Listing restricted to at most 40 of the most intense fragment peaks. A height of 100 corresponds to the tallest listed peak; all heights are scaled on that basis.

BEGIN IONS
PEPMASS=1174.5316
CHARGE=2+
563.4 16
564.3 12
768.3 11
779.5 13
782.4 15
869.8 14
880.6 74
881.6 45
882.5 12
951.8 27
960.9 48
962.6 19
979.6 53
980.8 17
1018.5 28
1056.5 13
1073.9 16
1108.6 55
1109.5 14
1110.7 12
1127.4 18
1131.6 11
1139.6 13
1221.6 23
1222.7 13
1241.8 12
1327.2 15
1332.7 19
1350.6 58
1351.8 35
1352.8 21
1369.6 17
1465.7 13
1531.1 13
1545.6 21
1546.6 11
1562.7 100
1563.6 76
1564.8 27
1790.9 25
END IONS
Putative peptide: AIEDEGGNPDEIEVTSEC[Propionamide]NKK (0.55) / another sequence or form (0.45)
Precursor neutral mass: 2347.049 Da
Assigned peaks: 563.4 is y(4); 768.3 is b(8)-H2O; 779.5 is y(6); 782.4 is y(13) 2+; 880.6 is y(7); 881.6 is y(7) iso1; 960.9 is y(17) 2+; 962.6 is y(8)-NH3; 979.6 is y(8); 980.8 is y(8) iso1; 1108.6 is y(9); 1127.4 is b(11); 1221.6 is y(10); 1222.7 is y(10) iso1; 1332.7 is y(11)-H2O; 1350.6 is y(11); 1351.8 is y(11) iso1; 1369.6 is b(13); 1465.7 is y(12); 1562.7 is y(13); 1563.6 is y(13) iso1; 1790.9 is y(16)

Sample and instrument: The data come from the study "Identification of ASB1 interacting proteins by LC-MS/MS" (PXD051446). Taxon: Mus musculus. Conditions of this sample: material: testis; treatment: anti-ASB1 immunoprecipitation; extract: immunoprecipitate, in-gel tryptic digest. Proteolytic enzyme: trypsin. The instrument was LTQ Orbitrap Velos. MS2 resolution: low (0.5 m/z tolerance).